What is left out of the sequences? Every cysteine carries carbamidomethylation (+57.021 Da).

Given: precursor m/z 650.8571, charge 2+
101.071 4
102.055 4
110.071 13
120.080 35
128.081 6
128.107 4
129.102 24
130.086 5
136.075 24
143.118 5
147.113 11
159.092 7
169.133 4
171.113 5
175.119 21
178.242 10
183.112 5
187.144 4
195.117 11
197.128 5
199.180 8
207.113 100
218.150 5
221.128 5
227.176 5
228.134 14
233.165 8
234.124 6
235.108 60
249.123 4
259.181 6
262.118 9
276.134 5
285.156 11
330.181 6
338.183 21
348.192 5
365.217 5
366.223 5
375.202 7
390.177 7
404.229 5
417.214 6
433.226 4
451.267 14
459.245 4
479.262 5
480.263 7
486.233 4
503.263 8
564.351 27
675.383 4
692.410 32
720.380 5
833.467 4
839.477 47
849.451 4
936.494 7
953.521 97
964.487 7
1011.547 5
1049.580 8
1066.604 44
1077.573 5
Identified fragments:
ion	m/z
y1 +R	175.12
y2 +Y	338.18
y3 +I	451.27
y4 +L	564.35
y5 +Q	692.41
y6 +F	839.48
y7 +N	953.52
y8 +I	1066.60
b2 +SF	235.11
b3 +I	348.19
y5-NH3	675.38
y7-NH3	936.49
y8-NH3	1049.58
b3-H2O	330.18
a2	207.11
int(LI-CO)	199.18
int(LI)	227.18
int(IN)	228.13
int(NF-CO)	234.12
int(NF)	262.12
int(FQ)	276.13
int(FIN)	375.20
int(NFQ)	390.18
int(INFQ)	503.26
Q immonium	101.07
F immonium	120.08
Y immonium	136.08
Putative peptide: SFINFQLIYR (99%)
Molecular formula: C63H93N15O15
Calculated monoisotopic mass: 1299.6976 Da
Share of listed intensity explained: 73%
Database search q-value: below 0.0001
Order not fixed by the main ion series: S1-F2

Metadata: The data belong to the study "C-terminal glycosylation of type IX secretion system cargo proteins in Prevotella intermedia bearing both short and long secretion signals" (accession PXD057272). Source species: Prevotella intermedia ATCC 25611 = DSM 20706. The sample: strain: ATCC 25611; medium: brain-heart infusion and tryptic soy broth with hemin, vitamin K and cysteine; time: 24 h growth. The proteins underwent trypsin digestion. Acquisition was done on Orbitrap Fusion Lumos.